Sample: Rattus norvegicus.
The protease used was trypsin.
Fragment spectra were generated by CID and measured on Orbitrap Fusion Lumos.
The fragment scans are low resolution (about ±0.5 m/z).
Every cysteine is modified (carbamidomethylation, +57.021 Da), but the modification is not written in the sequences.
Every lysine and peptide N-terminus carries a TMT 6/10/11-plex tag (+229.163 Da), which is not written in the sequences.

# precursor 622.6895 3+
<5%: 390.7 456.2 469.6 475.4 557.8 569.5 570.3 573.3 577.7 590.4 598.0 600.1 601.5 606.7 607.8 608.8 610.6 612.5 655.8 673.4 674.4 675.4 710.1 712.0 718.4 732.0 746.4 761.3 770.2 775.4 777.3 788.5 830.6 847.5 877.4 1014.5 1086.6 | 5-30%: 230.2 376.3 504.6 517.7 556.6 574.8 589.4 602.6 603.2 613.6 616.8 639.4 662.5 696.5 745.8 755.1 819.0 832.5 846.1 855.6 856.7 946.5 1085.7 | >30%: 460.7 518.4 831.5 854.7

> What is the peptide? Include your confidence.
SMKDDLENVK 0.99

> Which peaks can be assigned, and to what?
376.3 -> y1; 475.4 -> y2; 589.4 -> y3; 718.4 -> y4; 831.5 -> y5; 946.5 -> y6; 710.1 -> y8++; 775.4 -> y9++; 460.7 -> b4++; 518.4 -> b5++; 574.8 -> b6++; 639.4 -> b7++; 696.5 -> b8++; 616.8 -> prec-H2O+++; 590.4 -> y3 13C; 832.5 -> y5 13C

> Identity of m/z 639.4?
The peak at m/z 639.4 is b7++: the first 7 residues (SMKDDLE), charge 2+.

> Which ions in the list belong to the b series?
b4, b5, b6, b7 and b8.